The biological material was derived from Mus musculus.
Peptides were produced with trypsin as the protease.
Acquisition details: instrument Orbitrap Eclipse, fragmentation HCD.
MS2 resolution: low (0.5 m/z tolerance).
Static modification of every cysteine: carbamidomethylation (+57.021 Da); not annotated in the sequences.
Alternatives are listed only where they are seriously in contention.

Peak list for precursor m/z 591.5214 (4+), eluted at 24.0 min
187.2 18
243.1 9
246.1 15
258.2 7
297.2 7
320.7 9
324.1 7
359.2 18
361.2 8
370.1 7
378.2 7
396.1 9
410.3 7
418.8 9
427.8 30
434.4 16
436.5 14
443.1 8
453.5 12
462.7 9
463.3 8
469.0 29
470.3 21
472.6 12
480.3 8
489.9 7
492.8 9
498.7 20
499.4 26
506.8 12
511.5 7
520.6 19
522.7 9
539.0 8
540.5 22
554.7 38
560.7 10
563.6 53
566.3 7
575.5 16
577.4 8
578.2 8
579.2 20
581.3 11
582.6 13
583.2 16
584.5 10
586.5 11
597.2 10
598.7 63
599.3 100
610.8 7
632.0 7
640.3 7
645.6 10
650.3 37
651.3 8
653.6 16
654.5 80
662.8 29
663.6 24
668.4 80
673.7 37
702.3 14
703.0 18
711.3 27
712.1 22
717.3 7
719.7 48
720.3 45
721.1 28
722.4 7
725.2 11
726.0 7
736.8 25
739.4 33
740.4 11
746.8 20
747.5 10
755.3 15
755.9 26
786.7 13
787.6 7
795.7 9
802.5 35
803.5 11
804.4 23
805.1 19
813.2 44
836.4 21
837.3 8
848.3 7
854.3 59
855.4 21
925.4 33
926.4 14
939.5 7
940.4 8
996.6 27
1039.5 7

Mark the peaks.
246.1 y2
359.2 y3
586.5 y5
802.5 y7
939.5 y8
996.6 y9
598.7 y11++
662.8 y12++
719.7 y13++
813.2 y15++
396.1 b3
668.4 b7
739.4 b8
854.3 b9
427.8 b9++
925.4 b10
463.3 b10++
1039.5 b11
378.2 b3-H2O
650.3 b7-H2O
836.4 b9-H2O
610.8 b13-H2O++
651.3 b7-H2O isotope
740.4 b8 isotope
803.5 y7 isotope
837.3 b9-H2O isotope
855.4 b9 isotope
926.4 b10 isotope

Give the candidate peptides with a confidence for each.
EEHGSGAADANQAEGHESNLIAR
Assignment confidence: 99%
Lower-ranked matches: none found

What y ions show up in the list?
y2, y3, y5, y7, y8, y9, y11, y12, y13 and y15.

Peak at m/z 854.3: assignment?
For m/z 854.3, the assignment is b9: the first 9 residues (EEHGSGAAD), charge 1+.

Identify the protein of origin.
Midasin (Mdn1, A2ANY6), residues 5058 to 5080.

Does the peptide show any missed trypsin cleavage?
None.